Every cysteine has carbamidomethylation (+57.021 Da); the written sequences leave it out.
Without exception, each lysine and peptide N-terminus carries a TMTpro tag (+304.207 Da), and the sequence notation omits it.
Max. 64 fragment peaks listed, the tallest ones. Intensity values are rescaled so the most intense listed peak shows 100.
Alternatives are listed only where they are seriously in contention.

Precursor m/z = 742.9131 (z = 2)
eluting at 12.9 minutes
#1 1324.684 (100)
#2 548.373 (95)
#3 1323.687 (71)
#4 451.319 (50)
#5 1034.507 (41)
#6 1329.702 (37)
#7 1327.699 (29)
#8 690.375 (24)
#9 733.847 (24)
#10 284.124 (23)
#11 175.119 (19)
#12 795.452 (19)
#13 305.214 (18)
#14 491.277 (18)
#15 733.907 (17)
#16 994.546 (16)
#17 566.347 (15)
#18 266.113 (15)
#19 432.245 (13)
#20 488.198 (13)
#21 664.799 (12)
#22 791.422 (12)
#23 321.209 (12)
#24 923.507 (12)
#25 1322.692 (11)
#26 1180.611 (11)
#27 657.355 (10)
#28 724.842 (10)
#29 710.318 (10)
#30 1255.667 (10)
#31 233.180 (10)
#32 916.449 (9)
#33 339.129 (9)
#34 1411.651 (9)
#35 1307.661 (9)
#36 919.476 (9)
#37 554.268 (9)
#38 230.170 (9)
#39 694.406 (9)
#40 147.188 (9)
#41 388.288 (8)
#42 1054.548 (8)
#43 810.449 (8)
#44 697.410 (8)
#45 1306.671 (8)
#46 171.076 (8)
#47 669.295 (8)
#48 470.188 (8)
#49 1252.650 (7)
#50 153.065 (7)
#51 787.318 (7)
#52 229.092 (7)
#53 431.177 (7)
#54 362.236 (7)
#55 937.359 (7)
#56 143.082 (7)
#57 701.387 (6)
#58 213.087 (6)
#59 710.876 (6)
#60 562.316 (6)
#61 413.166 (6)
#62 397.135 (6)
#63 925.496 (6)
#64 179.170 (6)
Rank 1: GEAQTQDK
Confidence in the match: high
Alternatives: n/a
Mods: only the fixed ones
Calculated monoisotopic mass: 1483.8128 Da
Share of listed intensity explained: 27%
Backbone bonds with an ion: 7 of 7
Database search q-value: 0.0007
From protein: Nesprin-1 (Syne1, Q6ZWR6)
Position in protein: 6344-6351
Observed mass: 1483.812 Da
Explained peaks:
whole tag: 305.214
b1: 362.236
y1: 451.319
b2: 491.277
b3: 562.316
y2: 566.347
b4: 690.375
y3: 694.406
p-H2O(2+): 733.907
b5: 791.422
y4: 795.452
b6: 919.476
y5: 923.507
y6: 994.546
b7: 1034.507

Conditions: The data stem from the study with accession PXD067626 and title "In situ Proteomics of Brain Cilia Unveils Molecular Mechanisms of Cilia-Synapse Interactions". Taxon: Mus musculus. Sample details: extract: streptavidin-enriched biotinylated proteins; fraction: fraction 1. Enzyme: trypsin. These are HCD spectra.